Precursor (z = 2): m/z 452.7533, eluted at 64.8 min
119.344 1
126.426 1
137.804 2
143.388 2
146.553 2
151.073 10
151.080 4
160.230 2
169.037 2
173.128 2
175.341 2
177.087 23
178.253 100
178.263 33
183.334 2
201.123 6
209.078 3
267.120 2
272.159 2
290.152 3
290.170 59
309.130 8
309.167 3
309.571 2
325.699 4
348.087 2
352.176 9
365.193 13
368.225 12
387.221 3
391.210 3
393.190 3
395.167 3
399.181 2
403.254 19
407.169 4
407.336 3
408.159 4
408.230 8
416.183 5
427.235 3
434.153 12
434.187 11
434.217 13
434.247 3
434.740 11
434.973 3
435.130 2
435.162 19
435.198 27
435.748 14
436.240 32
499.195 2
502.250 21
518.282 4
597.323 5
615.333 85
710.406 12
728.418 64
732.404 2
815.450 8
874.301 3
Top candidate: ATITDIISA
Estimated probability: 99%
Lower-ranked matches: none
Elemental formula: C39H69N9O15 | Monoisotopic mass: 903.4913 Da | Cleavages seen: 5 of 8 | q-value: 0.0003 | Order taken from the database: A1-T4
Ions assigned: 173.128 internal IS-CO, 177.087 y2, 201.123 internal IS, 272.159 y3-H2O, 290.170 y3, 387.221 b4, 403.254 y4, 502.250 b5, 518.282 y5, 597.323 b6-H2O, 615.333 b6, 710.406 b7-H2O, 728.418 b7, 815.450 b8

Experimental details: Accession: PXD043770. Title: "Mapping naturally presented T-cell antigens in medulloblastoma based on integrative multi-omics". In terms of species, the sample is from Homo sapiens. The sample: material: brain tumor tissue; clinical group: medulloblastoma; extract: HLA class I immunoprecipitation (W6/32). Enzyme field: none; sample not digested. Fragmentation was carried out by CID, with Orbitrap Fusion Lumos as the instrument.